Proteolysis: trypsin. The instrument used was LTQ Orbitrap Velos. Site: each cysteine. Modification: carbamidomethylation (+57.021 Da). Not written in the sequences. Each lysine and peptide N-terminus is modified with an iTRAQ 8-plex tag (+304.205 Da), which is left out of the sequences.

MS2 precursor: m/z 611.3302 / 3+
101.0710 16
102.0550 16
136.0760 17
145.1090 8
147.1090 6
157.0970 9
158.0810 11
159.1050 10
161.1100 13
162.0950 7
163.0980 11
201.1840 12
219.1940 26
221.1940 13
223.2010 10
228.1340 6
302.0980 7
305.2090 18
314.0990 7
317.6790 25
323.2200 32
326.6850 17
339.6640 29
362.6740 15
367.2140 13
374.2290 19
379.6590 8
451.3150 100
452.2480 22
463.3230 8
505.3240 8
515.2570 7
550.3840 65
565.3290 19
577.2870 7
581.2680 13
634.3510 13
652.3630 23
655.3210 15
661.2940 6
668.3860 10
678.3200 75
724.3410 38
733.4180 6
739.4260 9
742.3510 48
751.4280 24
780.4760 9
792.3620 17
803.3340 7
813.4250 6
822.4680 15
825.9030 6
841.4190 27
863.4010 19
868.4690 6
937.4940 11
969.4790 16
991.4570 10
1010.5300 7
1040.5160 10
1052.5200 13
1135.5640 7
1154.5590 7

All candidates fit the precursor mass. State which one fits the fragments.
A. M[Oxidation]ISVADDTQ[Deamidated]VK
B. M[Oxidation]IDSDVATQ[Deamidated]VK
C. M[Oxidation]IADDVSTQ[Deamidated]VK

The answer is A. Looking at matched b and y ions, we get 11 for A, 6 for B and 6 for C.

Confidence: 0.98
Marked peaks: 302.0980 [int(ADD)], 305.2090 [whole tag], 451.3150 [y1], 452.2480 [b1], 550.3840 [y2], 565.3290 [b2], 634.3510 [b3-H2O], 652.3630 [b3], 733.4180 [b4-H2O], 751.4280 [b4], 780.4760 [y4], 822.4680 [b5], 937.4940 [b6], 1010.5300 [y6], 1052.5200 [b7], 1135.5640 [b8-H2O]